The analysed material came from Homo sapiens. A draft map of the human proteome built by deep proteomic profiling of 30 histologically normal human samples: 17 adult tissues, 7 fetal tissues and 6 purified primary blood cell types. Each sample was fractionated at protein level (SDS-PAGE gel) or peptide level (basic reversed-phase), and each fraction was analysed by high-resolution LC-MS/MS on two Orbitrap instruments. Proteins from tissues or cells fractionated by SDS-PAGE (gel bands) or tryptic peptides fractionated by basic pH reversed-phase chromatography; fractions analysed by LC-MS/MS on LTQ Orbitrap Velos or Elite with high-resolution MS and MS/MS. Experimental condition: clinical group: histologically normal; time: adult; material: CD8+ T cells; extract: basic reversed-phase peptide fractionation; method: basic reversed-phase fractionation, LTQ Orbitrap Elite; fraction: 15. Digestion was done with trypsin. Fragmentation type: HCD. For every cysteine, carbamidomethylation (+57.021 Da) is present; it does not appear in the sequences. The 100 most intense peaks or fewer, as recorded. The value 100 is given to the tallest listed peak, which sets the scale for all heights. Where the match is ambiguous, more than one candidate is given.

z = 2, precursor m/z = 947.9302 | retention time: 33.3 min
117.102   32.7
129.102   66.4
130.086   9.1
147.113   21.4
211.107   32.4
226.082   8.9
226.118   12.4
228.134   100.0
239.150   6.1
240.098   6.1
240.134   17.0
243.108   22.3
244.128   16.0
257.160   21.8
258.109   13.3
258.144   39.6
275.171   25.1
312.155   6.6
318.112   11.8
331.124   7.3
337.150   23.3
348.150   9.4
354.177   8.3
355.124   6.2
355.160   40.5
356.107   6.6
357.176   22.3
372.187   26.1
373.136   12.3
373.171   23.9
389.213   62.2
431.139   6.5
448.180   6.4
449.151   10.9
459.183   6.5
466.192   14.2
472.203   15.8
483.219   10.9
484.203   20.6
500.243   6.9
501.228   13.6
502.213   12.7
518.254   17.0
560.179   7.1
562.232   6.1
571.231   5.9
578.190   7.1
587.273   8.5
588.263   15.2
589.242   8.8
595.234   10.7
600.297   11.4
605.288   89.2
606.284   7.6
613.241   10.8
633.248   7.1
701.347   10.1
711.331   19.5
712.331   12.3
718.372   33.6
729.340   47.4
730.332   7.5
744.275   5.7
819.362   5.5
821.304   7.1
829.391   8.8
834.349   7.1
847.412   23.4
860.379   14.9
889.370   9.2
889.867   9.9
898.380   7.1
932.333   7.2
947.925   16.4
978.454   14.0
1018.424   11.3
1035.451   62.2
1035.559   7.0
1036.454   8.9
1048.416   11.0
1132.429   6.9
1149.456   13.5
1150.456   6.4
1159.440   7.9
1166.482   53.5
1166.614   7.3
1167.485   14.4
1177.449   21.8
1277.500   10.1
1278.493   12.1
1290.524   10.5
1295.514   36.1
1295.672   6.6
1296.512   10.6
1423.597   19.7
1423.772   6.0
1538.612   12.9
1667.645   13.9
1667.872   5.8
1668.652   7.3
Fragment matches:
| m/z | ion |
|---|---|
| 147.113 | y1 +K |
| 275.171 | y2 +Q |
| 389.213 | y3 +N |
| 518.254 | y4 +E |
| 605.288 | y5 +S |
| 718.372 | y6 +I |
| 847.412 | y7 +E |
| 978.454 | y8 +M |
| 228.134 | b2 +VQ |
| 357.176 | b3 +E |
| 472.203 | b4 +D |
| 600.297 | b5 +K |
| 729.340 | b6 +E |
| 860.379 | b7 +M |
| 589.242 | b10²⁺ +GME |
| 129.102 | y1-H2O |
| 130.086 | y1-NH3 |
| 257.160 | y2-H2O |
| 258.144 | y2-NH3 |
| 372.187 | y3-NH3 |
| 500.243 | y4-H2O |
| 501.228 | y4-NH3 |
| 587.273 | y5-H2O |
| 588.263 | y5-NH3 |
| 701.347 | y6-NH3 |
| 211.107 | b2-NH3 |
| 711.331 | b6-H2O |
| 947.925 | prec²⁺ |
| 240.098 | QE-H2O internal |
| 243.108 | NQ internal |
| 244.128 | DK internal |
| 258.109 | QE internal |
| 318.112 | EMG internal |
| 331.124 | SEN internal |
| 355.124 | QED-H2O internal |
| 355.160 | EDK-H2O internal |
| 373.136 | QED internal |
| 373.171 | EDK internal |
| 449.151 | EMGM internal |
| 459.183 | SENQ internal |
| 502.213 | EDKE internal |
| 712.331 | b6-H2O 13C |
Suggested sequence: VQEDKEMGMEISENQK (secure)
Chemical formula: C76H127N21O31S2; Bonds covered: 14 of 15; Source protein: Spermatogenesis-associated protein 13 (SPATA13, Q96N96)